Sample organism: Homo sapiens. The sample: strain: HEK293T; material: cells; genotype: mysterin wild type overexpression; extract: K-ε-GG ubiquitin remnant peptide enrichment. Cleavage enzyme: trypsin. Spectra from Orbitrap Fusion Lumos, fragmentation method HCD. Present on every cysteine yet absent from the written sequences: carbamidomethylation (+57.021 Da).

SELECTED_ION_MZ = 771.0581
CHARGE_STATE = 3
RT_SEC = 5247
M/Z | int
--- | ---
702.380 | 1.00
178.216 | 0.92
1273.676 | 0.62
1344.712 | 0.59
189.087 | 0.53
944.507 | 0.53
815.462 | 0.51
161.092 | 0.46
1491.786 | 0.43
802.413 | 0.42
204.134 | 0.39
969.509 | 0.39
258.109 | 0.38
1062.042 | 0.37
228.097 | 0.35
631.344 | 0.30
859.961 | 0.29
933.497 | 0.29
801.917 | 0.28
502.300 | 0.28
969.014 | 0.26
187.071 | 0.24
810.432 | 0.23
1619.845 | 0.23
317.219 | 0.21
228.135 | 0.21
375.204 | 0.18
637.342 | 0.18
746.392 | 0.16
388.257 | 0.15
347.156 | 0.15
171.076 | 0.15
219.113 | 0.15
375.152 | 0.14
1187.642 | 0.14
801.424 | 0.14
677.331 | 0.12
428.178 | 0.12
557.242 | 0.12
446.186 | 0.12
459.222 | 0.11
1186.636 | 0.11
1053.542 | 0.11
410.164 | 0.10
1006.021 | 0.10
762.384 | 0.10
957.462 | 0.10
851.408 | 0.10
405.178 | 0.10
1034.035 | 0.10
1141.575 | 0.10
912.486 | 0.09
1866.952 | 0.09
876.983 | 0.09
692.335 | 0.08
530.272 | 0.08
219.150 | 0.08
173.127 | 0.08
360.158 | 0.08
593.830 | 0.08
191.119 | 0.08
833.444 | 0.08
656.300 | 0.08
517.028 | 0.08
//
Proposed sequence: STGEAFVQFASK[GG]EIAENALGK [0.99]
Calculated monoisotopic mass: 2310.1492 Da | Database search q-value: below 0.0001 | Protein match: Heterogeneous nuclear ribonucleoprotein H3 (HNRNPH3, P31942) | Protein positions: 56-76 | Observed mass: 2310.152 Da
Identified fragments:
a2: 161.09
b2-H2O: 171.08
internal GE: 187.07
b2: 189.09
internal AF-CO: 191.12
y2: 204.13
internal AF: 219.11
b3-H2O: 228.10
internal VQ: 228.14
internal GEA: 258.11
y3: 317.22
a4: 347.16
b4: 375.15
internal FVQ: 375.20
y4: 388.26
internal GEAF: 405.18
b5-H2O: 428.18
b5: 446.19
internal SK[GG]E: 459.22
y5: 502.30
y10++: 593.83
y6: 631.34
y11++: 637.34
b7: 692.34
y7: 702.38
y13++: 746.39
y14-H2O++: 801.42
y14-NH3++: 801.92
y14-NH3++ isotope: 802.41
y14++: 810.43
y8: 815.46
y15++: 859.96
y16++: 933.50
y9: 944.51
y17++: 969.01
y17++ isotope: 969.51
y19-NH3++: 1053.54
y19++: 1062.04
y10: 1186.64
y10 isotope: 1187.64
y11: 1273.68
y12: 1344.71
y13: 1491.79
y14: 1619.85